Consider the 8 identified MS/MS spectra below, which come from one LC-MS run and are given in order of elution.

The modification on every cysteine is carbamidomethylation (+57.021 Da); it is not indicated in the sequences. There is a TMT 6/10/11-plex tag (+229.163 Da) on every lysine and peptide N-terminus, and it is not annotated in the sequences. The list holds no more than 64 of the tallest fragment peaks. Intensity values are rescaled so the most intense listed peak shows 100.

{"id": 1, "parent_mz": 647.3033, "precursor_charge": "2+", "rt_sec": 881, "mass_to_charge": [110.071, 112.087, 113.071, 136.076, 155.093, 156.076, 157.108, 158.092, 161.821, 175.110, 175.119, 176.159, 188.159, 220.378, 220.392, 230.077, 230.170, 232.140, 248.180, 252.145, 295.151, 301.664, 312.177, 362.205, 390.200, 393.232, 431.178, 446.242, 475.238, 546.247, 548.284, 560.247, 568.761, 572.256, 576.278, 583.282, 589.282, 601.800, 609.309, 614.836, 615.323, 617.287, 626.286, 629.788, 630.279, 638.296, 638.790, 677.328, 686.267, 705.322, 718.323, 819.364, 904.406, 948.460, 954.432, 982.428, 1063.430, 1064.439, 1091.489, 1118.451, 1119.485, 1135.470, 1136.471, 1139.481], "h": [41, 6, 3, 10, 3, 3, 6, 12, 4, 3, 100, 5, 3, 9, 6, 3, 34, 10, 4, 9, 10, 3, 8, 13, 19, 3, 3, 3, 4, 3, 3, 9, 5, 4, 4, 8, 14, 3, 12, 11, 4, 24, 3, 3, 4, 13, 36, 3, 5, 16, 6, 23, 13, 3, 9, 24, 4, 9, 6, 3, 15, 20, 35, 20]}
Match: CWENYHR 0.99
Precursor error: -0.2 ppm | Share of listed intensity explained: 63% | Bond coverage: 6 of 6 | Stretches of unproven order: none
Peak labels: 110.071 Imm-H | 112.087 Imm-R-NH3 | 136.076 Imm-Y | 157.108 y1-H2O | 158.092 y1-NH3 | 175.119 y1 | 230.170 whole tag | 312.177 y2 | 362.205 a1 | 390.200 b1 | 475.238 y3 | 548.284 a2 | 560.247 b6^2 | 572.256 y4-NH3 | 576.278 b2 | 589.282 y4 | 638.296 p-H2O^2 | 638.790 p-NH3^2 | 677.328 a3 | 705.322 b3 | 718.323 y5 | 819.364 b4 | 904.406 y6 | 954.432 a5 | 982.428 b5 | 1091.489 a6 | 1119.485 b6

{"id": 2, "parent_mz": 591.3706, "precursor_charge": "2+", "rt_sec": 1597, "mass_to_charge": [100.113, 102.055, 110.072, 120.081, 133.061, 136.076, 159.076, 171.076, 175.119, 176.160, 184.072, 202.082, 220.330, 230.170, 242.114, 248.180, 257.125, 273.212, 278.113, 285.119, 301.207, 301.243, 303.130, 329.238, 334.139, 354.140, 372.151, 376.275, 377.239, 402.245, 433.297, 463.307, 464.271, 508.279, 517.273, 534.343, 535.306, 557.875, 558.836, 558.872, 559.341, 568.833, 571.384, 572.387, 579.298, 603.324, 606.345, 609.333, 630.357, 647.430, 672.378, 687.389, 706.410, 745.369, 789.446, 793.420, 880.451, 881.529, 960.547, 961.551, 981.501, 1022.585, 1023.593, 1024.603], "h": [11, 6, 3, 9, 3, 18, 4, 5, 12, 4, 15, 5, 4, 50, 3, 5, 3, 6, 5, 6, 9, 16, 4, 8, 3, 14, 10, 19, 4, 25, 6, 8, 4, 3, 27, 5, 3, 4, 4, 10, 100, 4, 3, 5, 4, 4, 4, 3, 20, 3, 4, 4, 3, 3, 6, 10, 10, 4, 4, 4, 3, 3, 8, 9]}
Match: AYAALSK 0.90
Precursor error: +3.8 ppm | Share of listed intensity explained: 22% | Bond coverage: 6 of 6 | Stretches of unproven order: none
Peak labels: 136.076 Imm-Y | 230.170 whole tag | 273.212 a1 | 301.207 b1 | 376.275 y1 | 463.307 y2 | 464.271 b2 | 535.306 b3 | 606.345 b4 | 647.430 y4 | 881.529 y6

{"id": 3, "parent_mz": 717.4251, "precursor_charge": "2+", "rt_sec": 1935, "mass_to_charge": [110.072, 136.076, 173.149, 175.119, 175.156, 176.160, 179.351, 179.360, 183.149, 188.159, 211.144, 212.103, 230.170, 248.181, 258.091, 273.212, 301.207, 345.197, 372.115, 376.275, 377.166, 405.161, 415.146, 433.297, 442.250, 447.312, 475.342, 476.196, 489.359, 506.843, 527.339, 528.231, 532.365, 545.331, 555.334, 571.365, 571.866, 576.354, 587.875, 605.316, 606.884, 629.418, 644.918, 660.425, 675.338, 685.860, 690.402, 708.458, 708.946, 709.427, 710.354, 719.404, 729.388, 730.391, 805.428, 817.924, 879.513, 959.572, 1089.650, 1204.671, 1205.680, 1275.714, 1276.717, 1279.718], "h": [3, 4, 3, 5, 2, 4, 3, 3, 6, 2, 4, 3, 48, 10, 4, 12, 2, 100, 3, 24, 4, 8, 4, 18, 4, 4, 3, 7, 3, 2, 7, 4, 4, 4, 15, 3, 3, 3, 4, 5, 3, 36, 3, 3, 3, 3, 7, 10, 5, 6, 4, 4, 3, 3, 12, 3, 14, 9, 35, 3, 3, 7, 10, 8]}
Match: DPIYSPVGK 0.99
Precursor error: +1.7 ppm | Share of listed intensity explained: 61% | Bond coverage: 7 of 8 | Stretches of unproven order: Y4-S5
Peak labels: 136.076 Imm-Y | 183.149 internal PI-CO | 211.144 internal PI | 230.170 whole tag | 345.197 b1 | 376.275 y1 | 433.297 y2 | 442.250 b2 | 527.339 a3 | 532.365 y3 | 545.331 y8^2 | 555.334 b3 | 629.418 y4 | 805.428 b5 | 879.513 y6 | 1089.650 y8

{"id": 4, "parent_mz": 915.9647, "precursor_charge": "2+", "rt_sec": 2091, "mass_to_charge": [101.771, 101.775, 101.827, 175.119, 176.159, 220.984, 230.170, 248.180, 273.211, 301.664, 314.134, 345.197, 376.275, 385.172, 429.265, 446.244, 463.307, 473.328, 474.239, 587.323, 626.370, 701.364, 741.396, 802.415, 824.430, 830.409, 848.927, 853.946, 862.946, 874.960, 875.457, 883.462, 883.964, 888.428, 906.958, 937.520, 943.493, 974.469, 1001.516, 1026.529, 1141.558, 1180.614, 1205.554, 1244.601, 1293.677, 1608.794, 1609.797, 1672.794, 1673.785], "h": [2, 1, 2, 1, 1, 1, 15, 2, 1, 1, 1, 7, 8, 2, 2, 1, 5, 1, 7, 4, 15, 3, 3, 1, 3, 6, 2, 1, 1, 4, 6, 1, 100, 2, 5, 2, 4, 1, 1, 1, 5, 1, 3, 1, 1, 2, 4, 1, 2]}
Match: DELNELM[Oxidation]DYSK 0.99
Precursor error: +1.4 ppm | Share of listed intensity explained: 81% | Bond coverage: 10 of 10 | Stretches of unproven order: none
Peak labels: 230.170 whole tag | 345.197 b1 | 376.275 y1 | 446.244 a2 | 463.307 y2 | 474.239 b2 | 587.323 b3 | 626.370 y3 | 701.364 b4 | 741.396 y4 | 802.415 a5 | 824.430 y5-CH4SO | 830.409 b5 | 883.964 p-CH4SO^2 | 888.428 y5 | 906.958 p-H2O^2 | 937.520 y6-CH4SO | 943.493 b6 | 1001.516 y6 | 1026.529 b7-CH4SO | 1141.558 b8-CH4SO | 1205.554 b8 | 1244.601 y8

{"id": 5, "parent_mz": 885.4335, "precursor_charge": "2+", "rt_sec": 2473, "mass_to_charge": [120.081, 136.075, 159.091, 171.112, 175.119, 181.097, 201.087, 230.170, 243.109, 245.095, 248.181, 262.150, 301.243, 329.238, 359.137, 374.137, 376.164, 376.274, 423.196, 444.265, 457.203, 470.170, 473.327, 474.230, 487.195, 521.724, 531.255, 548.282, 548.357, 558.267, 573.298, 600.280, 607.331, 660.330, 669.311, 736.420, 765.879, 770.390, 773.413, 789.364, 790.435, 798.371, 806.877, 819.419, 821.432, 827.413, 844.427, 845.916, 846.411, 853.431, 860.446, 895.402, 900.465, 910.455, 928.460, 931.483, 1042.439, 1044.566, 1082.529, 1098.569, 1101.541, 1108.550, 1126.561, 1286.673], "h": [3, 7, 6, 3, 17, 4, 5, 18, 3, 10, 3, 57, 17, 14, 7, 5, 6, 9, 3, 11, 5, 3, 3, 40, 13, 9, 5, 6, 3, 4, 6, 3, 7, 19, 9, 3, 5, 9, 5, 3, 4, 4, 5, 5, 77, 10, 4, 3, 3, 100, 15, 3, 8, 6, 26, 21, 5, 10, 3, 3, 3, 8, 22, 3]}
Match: VM[Oxidation]EGGVM[Oxidation]AWPFER 0.90
Precursor error: +2.5 ppm | Share of listed intensity explained: 26% | Bond coverage: 3 of 12 | Stretches of unproven order: M2-W9, P10-E12
Peak labels: 120.081 Imm-F | 159.091 Imm-W | 175.119 y1 | 230.170 whole tag | 301.243 a1 | 329.238 b1 | 531.255 y4-NH3 | 548.282 y4 | 853.431 p-CH4SO^2 | 1101.541 y10-CH4SO
Probably mixed in: VDYYGTPTPM[Oxidation]NQLASISVPDSR/3 at m/z 886.11, with 262.150 y2 | 444.265 b2 | 474.230 y4 | 573.298 y5 | 607.331 b3 | 660.330 y6 | 770.390 b4 | 773.413 y7 | 827.413 b5 | 860.446 y8 | 928.460 b6 | 931.483 y9 | 1044.566 y10 | 1126.561 b8 | 1286.673 y12

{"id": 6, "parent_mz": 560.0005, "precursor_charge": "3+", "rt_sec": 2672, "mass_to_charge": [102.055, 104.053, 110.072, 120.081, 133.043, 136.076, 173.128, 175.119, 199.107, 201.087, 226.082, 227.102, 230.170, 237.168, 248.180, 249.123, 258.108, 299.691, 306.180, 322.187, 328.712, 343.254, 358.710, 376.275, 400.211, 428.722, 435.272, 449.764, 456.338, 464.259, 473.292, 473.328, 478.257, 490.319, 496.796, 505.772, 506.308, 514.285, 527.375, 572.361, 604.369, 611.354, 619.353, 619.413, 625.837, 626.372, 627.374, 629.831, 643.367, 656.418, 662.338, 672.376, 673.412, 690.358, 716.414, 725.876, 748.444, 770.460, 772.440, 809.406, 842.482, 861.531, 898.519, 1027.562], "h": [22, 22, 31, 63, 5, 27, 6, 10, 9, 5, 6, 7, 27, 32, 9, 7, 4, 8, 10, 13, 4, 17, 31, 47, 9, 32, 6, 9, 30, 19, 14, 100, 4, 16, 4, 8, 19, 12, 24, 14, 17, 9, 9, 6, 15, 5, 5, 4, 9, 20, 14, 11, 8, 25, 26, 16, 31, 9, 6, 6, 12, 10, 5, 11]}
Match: LLYEITPENK 0.99
Precursor error: +2.5 ppm | Share of listed intensity explained: 29% | Bond coverage: 7 of 9 | Stretches of unproven order: Y3-E4, P7-E8
Peak labels: 102.055 Imm-E | 136.076 Imm-Y | 230.170 whole tag | 343.254 b1 | 358.710 y4^2 | 376.275 y1 | 456.338 b2 | 473.292 y2-NH3 | 490.319 y2 | 716.414 y4 | 748.444 b4 | 861.531 b5
Probably mixed in: IIAENQEFTCTVMPK/4 at m/z 560.55, with 473.328 y2 | 527.375 b3 | 604.369 y3 | 656.418 b4 | 770.460 b5 | 898.519 b6 | 1027.562 b7

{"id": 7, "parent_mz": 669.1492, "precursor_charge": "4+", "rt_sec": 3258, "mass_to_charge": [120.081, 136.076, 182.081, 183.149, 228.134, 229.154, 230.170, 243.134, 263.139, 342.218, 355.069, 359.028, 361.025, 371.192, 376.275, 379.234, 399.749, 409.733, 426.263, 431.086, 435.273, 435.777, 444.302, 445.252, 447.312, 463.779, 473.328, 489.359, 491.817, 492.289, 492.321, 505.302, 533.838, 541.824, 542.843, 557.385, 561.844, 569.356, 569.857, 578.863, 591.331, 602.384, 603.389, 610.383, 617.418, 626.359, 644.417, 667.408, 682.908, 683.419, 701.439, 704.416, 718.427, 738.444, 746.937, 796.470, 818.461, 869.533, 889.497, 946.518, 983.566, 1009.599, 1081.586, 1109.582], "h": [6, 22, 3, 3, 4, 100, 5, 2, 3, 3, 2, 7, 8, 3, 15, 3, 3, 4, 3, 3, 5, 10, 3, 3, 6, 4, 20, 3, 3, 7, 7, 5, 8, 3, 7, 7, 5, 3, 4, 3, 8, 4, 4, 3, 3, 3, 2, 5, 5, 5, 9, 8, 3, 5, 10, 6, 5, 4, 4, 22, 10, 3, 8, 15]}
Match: TILSGPAGGVVGALEIGTLAGHPK 0.99
Precursor error: +1.7 ppm | Share of listed intensity explained: 29% | Bond coverage: 18 of 23 | Stretches of unproven order: T1-I2, P6-A7, G17-L19
Peak labels: 228.134 internal VGA | 230.170 whole tag | 371.192 internal GALE | 376.275 y1 | 444.302 b2 | 473.328 y2 | 505.302 y8^2 | 557.385 b3 | 561.844 y9^2 | 610.383 y3 | 626.359 y10^2 | 644.417 b4 | 667.408 y4 | 682.908 y11^2 | 701.439 b5 | 718.427 y12^2 | 738.444 y5 | 746.937 y13^2 | 796.470 y14^2 | 869.533 b7 | 983.566 b9 | 1009.599 y8

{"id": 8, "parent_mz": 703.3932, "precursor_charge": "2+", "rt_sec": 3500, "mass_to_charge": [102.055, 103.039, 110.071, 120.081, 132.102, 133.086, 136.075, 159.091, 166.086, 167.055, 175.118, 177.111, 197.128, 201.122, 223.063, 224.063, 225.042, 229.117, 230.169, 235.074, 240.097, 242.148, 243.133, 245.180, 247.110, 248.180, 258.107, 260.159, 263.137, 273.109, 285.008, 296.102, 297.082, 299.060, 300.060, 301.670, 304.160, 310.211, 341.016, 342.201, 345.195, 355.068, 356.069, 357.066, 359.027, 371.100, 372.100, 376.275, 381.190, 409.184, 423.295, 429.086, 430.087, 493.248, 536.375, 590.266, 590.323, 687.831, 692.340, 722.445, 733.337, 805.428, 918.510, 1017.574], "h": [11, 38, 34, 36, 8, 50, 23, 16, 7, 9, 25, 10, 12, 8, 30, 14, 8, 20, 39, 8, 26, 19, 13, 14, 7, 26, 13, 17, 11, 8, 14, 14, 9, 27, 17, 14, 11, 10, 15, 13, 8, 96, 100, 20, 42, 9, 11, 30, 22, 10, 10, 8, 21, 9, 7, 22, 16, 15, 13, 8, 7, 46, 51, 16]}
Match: FEDALLVEQI 0.99
Precursor error: +1.1 ppm | Share of listed intensity explained: 21% | Bond coverage: 6 of 9 | Stretches of unproven order: F1-A4
Peak labels: 102.055 Imm-E | 120.081 Imm-F | 132.102 y1 | 230.169 whole tag | 242.148 y2-H2O | 243.133 y2-NH3 | 260.159 y2 | 692.340 b4 | 805.428 b5 | 918.510 b6 | 1017.574 b7

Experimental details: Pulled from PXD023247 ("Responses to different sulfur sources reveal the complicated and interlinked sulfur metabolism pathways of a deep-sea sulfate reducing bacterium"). The sample originates from Oceanidesulfovibrio marinus. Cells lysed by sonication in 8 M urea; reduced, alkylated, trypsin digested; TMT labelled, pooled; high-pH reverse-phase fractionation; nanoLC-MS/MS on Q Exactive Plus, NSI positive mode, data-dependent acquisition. Sample conditions: run type: fraction series; strain: CS1; material: cells. Cleavage enzyme: trypsin. The fragmentation method was HCD, and the measurements were made on Q Exactive Plus.